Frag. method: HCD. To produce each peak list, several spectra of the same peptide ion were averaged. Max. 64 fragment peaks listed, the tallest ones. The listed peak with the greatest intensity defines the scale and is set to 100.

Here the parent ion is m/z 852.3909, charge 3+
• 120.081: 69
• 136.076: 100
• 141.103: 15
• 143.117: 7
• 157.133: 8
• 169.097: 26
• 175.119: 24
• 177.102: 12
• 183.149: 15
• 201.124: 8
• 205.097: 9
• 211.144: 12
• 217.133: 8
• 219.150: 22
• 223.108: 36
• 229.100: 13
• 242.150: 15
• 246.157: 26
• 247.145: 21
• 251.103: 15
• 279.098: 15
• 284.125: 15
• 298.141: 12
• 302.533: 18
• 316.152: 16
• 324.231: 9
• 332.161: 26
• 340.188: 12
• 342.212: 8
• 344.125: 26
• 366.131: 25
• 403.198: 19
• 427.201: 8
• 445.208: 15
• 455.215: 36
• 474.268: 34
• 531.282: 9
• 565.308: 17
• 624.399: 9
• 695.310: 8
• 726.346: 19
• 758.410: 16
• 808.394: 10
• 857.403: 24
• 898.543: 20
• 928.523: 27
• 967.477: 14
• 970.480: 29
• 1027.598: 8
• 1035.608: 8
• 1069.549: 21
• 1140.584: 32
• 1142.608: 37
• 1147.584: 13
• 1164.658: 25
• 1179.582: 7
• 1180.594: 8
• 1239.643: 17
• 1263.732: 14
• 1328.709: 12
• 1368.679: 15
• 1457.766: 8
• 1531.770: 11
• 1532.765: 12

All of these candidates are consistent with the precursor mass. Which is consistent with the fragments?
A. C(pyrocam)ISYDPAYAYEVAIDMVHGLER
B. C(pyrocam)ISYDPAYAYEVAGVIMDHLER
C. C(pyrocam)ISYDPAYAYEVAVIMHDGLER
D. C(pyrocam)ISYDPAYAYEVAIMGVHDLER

C fits best. Matched b and y ions per candidate: 9 for A, 8 for B, 12 for C and 8 for D.

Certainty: almost certain
Matched peaks: 136.076 = immonium Y | 175.119 = y1 | 229.100 = a2 | 284.125 = int(DPA) | 332.161 = int(PAY) | 344.125 = b3 | 366.131 = int(SYD) | 403.198 = int(PAYA) | 474.268 = y4 | 695.310 = int(PAYAYE) | 726.346 = y6 | 857.403 = y7 | 967.477 = y17(2+) | 970.480 = y8 | 1069.549 = y9 | 1140.584 = y10 | 1239.643 = y11 | 1368.679 = y12 | 1531.770 = y13 | 1532.765 = y13 iso1